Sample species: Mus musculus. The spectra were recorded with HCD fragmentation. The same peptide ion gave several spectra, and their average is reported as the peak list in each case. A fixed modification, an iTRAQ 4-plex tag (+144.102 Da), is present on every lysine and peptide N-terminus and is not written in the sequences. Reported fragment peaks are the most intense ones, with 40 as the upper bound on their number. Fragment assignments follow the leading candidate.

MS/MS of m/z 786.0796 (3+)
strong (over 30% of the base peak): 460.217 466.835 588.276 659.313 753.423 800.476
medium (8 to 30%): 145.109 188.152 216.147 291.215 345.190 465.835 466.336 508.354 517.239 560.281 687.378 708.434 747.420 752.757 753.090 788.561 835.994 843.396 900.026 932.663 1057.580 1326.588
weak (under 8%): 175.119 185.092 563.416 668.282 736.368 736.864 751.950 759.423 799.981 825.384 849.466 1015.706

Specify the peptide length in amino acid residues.
Peptide length = 17 residues.

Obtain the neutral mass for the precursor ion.
2355.217 Da = 3 × (m/z − 1.00728).

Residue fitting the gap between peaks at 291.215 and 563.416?
The residue matching the gap of 272.201 is lysine (K) with an iTRAQ 4-plex tag, residue mass 272.197.

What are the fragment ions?
145.109: cleaved tag; 185.092: internal-PS; 188.152: a1; 216.147: b1; 291.215: y1; 345.190: b2; 460.217: b3; 466.835: y4^2; 508.354: y5-H3PO4^2; 517.239: b4; 560.281: a5; 563.416: y2; 588.276: b5; 659.313: b6; 708.434: y9-H3PO4^2; 751.950: y10-H3PO4^2; 753.423: precursor-H3PO4^3; 800.476: y11-H3PO4^2; 825.384: b8-H2O; 835.994: y12-H3PO4^2; 843.396: b8; 849.466: y11^2; 900.026: y14-H3PO4^2; 932.663: y4; 1015.706: y5-H3PO4; 1326.588: b13-H3PO4

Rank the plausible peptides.
AEDGAAPSPSSET(ph)PKKK - high

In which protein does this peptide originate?
Myristoylated alanine-rich C-kinase substrate (Marcks, P26645), residues 131 to 147.

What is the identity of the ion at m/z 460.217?
The peak at m/z 460.217 is assigned to b3, which represents the first 3 residues (AED), charge 1+.

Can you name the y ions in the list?
y1, y2, y4 and y11.

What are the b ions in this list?
b1, b2, b3, b4, b5, b6 and b8.